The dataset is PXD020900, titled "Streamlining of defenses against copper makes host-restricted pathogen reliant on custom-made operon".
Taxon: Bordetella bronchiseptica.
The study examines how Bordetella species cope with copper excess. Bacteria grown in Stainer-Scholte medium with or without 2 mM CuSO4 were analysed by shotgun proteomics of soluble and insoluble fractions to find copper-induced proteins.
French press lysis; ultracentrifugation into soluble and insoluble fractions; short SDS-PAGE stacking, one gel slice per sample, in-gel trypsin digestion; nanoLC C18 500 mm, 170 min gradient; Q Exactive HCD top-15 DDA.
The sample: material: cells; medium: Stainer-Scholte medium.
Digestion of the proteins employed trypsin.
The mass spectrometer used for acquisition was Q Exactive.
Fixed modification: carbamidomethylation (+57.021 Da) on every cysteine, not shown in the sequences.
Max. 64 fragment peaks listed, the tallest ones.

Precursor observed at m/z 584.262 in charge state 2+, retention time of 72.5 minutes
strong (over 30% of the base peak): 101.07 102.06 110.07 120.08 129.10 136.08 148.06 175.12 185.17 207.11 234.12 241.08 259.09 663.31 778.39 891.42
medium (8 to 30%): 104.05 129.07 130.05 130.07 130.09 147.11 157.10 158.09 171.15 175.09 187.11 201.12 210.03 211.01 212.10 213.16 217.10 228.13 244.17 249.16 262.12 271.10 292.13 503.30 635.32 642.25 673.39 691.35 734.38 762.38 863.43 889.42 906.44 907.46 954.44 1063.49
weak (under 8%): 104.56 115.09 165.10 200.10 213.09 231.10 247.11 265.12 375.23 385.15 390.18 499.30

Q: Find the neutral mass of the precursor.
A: It is 1166.509 Da, since (m/z − 1.00728) × 2 gives that value.

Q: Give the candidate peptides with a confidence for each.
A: REETFVEEE
Chance of being right: 99%

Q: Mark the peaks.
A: 148.06 y1; 663.31 b5; 762.38 b6; 891.42 b7; 130.05 y1-H2O; 259.09 y2-H2O; 635.32 a5; 734.38 a6; 863.43 a7; 102.06 imm. E; 120.08 imm. F
Probable co-eluting peptide: NFQSGMQTVR (2+, m/z 584.28): 175.12 y1; 262.12 b2; 375.23 y3; 390.18 b3; 503.30 y4; 691.35 y6; 778.39 y7; 906.44 y8